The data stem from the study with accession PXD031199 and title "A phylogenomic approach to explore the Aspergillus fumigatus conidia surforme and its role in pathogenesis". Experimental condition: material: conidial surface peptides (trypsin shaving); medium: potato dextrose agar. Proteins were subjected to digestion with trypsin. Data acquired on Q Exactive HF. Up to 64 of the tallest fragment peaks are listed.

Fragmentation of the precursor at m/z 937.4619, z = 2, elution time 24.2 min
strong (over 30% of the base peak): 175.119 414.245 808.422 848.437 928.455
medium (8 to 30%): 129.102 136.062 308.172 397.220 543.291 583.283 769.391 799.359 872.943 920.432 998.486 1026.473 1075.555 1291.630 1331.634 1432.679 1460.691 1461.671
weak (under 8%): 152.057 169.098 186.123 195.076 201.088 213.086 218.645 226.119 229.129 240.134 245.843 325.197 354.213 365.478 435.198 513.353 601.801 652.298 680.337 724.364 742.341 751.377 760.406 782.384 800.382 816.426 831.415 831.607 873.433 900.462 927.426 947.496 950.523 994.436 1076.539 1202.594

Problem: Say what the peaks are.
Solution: {"175.119": "y1", "414.245": "y4", "543.291": "y5", "680.337": "y6", "751.377": "y7", "848.437": "y8", "947.496": "y9", "1075.555": "y10", "1291.630": "y12", "724.364": "y13 2+", "808.422": "y15 2+", "872.943": "y16 2+", "583.283": "b5", "799.359": "b7", "927.426": "b8", "1026.473": "b9", "1331.634": "b12", "1460.691": "b13", "229.129": "y2-NH3", "397.220": "y4-NH3", "831.415": "y8-NH3", "652.298": "b6-H2O", "998.486": "a9", "1432.679": "a13", "928.455": "p-H2O 2+", "169.098": "int(PA)", "240.134": "int(PAA)", "325.197": "int(PAR)", "435.198": "int(PAHE)"}

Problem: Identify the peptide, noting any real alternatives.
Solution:
  EEPARSEQVPAHEPAAR (99%)

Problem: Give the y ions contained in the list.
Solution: y1, y4, y5, y6, y7, y8, y9, y10, y12, y13, y15 and y16.